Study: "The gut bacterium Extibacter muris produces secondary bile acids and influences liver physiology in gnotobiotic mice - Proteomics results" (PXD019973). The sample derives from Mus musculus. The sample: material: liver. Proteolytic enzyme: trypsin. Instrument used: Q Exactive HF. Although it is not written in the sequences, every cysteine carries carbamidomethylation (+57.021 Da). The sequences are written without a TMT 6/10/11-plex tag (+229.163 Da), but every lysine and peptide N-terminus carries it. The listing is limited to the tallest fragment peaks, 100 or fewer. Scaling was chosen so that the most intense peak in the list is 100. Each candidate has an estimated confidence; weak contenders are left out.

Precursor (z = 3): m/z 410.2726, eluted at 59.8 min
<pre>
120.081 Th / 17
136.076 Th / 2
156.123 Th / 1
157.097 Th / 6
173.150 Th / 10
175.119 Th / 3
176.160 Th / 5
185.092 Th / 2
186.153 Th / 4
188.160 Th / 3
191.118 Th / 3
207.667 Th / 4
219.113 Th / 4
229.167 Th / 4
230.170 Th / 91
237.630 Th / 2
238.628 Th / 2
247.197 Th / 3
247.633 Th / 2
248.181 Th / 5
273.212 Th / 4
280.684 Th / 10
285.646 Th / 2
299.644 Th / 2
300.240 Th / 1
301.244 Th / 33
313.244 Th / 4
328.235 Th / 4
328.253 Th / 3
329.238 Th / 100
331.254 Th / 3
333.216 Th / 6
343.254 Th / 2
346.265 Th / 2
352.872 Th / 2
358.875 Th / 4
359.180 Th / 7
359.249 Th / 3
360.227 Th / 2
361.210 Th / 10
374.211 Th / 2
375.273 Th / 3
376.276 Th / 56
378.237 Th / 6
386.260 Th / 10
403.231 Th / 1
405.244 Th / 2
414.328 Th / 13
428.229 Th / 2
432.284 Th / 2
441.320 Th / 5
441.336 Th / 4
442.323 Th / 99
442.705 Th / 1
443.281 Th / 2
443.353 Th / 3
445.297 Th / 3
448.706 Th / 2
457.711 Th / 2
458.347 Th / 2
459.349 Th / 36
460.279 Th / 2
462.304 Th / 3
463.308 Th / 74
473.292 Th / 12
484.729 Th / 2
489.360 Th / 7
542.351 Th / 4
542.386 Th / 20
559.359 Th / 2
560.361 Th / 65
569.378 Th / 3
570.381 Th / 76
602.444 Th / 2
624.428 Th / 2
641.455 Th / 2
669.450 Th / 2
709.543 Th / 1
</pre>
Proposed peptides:
  VIQVPSK (confident, 99%)
Molecular formula: C51[13C]8H103N11[15N]2O14 | Calculated monoisotopic mass: 1227.7957 Da | Intensity explained: 72% | Backbone bonds with an ion: 6 of 6 | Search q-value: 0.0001 | Neutral mass: 1227.796 Da | Order not shown by the fragments: none
Matched peaks: internal PS-CO 157.097, internal PS 185.092, cleaved tag 230.170, y3^2 280.684, a1 301.244, b1 329.238, y1-NH3 359.249, y1 376.276, a2 414.328, b2 442.323, y2-H2O 445.297, y2 463.308, y3-H2O 542.351, a3 542.386, y3 560.361, b3 570.381, a4 641.455, b4 669.450